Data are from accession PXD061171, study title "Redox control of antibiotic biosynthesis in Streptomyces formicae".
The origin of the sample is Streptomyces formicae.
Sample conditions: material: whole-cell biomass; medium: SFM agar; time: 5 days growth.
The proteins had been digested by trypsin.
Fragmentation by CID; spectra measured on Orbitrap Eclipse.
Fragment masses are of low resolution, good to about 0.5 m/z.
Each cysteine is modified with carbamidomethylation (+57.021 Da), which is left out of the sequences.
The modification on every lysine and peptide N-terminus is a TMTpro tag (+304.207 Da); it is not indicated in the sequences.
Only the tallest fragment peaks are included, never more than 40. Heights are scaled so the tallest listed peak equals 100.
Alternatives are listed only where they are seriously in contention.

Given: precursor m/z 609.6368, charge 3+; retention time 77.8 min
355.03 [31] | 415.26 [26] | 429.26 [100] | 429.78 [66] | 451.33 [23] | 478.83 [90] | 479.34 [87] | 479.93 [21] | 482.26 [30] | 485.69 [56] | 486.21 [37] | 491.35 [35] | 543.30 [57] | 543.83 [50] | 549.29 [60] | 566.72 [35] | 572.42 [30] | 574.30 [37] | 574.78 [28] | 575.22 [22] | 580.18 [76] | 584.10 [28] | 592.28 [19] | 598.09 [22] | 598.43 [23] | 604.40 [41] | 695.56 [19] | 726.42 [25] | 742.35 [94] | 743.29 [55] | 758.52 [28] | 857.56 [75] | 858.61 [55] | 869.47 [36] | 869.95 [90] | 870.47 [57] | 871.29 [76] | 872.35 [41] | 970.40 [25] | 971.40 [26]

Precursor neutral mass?
With 1.00728 as the proton mass, (m/z − 1.00728) × 3 = 1825.889 Da.

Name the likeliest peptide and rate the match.
WLPGVVEGNGHDGDA
Est. probability: 99%

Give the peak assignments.
485.69 y10^2 | 491.35 b1 | 543.30 b7^2 | 604.40 b2 | 742.35 y8 | 743.29 y8 isotope | 758.52 b4 | 857.56 b5 | 869.47 b14^2 | 871.29 y9 | 872.35 y9 isotope | 970.40 y10

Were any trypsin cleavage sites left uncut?
Zero missed sites.

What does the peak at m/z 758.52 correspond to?
The ion at m/z 758.52 is b4, corresponding to the first 4 residues (WLPG), charge 1+.

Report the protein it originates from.
D-alanyl-D-alanine carboxypeptidase (KY5_2768c, A0A291Q8D9), residues 126 to 140 (other genes whose proteins hold it: 1).

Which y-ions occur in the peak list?
y8, y9 and y10.